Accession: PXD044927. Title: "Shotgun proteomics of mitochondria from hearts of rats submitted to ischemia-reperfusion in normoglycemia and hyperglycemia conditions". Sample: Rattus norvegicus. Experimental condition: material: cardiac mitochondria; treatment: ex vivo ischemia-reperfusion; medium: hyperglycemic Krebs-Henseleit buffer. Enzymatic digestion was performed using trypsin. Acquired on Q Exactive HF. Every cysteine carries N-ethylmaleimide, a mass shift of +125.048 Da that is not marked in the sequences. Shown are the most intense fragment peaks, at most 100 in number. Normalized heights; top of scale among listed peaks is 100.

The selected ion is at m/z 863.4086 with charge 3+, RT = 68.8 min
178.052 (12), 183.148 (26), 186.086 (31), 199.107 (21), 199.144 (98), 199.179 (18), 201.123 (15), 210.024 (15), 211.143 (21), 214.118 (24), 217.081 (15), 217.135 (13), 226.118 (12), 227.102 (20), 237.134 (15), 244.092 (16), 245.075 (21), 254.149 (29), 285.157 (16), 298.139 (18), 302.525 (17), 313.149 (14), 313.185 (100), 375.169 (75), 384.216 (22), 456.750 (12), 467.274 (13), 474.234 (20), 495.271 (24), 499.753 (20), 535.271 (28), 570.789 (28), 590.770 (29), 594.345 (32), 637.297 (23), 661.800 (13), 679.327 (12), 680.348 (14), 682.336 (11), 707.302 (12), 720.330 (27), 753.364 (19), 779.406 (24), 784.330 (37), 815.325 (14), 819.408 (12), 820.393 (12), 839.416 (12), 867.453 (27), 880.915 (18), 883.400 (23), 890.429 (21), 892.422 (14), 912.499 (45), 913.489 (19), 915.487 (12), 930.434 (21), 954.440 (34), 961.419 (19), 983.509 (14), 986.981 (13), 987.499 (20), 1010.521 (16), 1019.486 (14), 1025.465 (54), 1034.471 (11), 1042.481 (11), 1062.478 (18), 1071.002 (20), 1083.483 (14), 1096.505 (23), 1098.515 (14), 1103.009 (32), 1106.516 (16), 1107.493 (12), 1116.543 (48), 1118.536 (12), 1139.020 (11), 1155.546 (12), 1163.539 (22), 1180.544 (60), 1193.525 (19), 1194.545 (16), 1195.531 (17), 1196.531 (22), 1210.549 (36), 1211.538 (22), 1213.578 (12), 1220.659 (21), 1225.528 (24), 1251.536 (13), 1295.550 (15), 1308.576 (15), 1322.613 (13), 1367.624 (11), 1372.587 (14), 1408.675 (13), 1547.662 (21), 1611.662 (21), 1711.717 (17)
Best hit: VVNAPIFHVNSDDPEAVM(ox)YVCK
Certainty: 99%
Mods: oxidation on M18
Calculated monoisotopic mass: 2587.2087 Da
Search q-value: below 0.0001
From protein: 2-oxoglutarate dehydrogenase complex component E1 (Ogdh, Q5XI78)
Location: 467-488
Measured neutral mass: 2587.204 Da
Labelled peaks:
  375.169 y2
  474.234 y3
  637.297 y4
  784.330 y5
  883.400 y6
  954.440 y7
  1083.483 y8
  1180.544 y9
  590.770 y9²⁺
  1295.550 y10
  1611.662 y13
  1103.009 y18²⁺
  1195.531 y20²⁺
  199.144 b2
  313.185 b3
  384.216 b4
  1408.675 b13
  753.364 b14²⁺
  720.330 y5-CH4SO
  819.408 y6-CH4SO
  1019.486 y8-CH4SO
  1547.662 y13-CH4SO
  1071.002 y18-CH4SO²⁺
  1163.539 y20-CH4SO²⁺
  1098.515 b20-H2O²⁺
  298.139 int. PEA
  495.271 int. PIFH
  707.302 int. PEAVM(ox)Y